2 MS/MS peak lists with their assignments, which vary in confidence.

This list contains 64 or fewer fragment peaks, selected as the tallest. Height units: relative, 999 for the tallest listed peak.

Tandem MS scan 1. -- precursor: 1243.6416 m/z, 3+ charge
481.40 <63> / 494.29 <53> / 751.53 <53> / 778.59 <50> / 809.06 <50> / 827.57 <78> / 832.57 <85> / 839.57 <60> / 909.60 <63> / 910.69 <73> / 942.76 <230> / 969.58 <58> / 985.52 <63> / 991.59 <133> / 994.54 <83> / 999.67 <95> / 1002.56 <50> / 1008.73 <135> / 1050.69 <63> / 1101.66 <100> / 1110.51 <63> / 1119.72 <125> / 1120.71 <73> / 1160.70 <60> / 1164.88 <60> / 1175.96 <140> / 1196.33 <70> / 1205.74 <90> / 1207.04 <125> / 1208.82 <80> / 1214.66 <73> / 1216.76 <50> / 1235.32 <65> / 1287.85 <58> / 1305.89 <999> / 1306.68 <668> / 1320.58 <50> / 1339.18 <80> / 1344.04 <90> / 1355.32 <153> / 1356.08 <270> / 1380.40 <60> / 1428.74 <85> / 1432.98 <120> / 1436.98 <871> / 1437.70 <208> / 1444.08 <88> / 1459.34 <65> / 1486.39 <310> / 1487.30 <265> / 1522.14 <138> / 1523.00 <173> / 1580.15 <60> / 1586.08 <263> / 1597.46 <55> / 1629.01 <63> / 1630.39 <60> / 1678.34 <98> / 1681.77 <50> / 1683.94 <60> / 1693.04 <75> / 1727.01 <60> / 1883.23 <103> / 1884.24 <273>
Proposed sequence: GSITSIQAVYVPADDLTDPSPATTFAHLDATVVLSR (fairly high)
Formula: C165H262N42O56; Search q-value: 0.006; Neutral mass: 3727.903 Da
What each peak is:
b9-H2O	839.57
y19^2	999.67
b10-H2O	1002.56
b11-H2O	1101.66
y10	1110.51
b11	1119.72
b11+i	1120.71
b12	1216.76
b13	1287.85
y25^2	1305.89
y26^2	1355.32
y27^2	1436.98
y28^2	1486.39
y29^2	1522.14
y30^2	1586.08
y18	1883.23

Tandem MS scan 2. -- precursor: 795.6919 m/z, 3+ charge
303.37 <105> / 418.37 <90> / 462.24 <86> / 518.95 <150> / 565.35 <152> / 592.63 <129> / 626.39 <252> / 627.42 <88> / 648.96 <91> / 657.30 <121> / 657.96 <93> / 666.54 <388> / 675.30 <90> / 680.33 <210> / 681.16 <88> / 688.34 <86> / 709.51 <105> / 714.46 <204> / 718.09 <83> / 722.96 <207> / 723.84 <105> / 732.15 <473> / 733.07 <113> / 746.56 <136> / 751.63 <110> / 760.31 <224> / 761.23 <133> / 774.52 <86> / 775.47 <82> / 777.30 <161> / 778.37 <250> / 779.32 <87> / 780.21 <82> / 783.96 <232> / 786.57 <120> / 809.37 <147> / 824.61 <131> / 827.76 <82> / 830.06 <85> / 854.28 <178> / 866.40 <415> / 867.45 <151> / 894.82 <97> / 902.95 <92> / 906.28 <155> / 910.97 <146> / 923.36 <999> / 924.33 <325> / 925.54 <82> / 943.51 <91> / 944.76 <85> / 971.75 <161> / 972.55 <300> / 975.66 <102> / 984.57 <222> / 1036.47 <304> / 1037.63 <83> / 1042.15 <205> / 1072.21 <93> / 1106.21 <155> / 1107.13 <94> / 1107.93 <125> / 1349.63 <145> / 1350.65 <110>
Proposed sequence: HFEVLSTN(deam)GDTFLGGEDFDQR (medium)
Neutral mass: 2384.054 Da
What each peak is:
y3	418.37
y8^2	462.24
y9^2	518.95
y4	565.35
b5	626.39
b5+i	627.42
b12-H2O^2	666.54
b12^2	675.30
y5	680.33
y5+i	681.16
b13-H2O^2	722.96
b13^2	732.15
b14^2	760.31
y14^2	786.57
y6	809.37
y7	866.40
y7+i	867.45
b17^2	910.97
y8	923.36
y8+i	924.33
b18-H2O^2	975.66
b18^2	984.57
y9	1036.47
y9+i	1037.63
b19^2 or y19-H2O^2	1042.15
b20^2	1106.21
b12	1349.63
b12+i	1350.65

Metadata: Peptides were produced with trypsin as the protease. The fragment scans are low resolution (about ±0.5 m/z).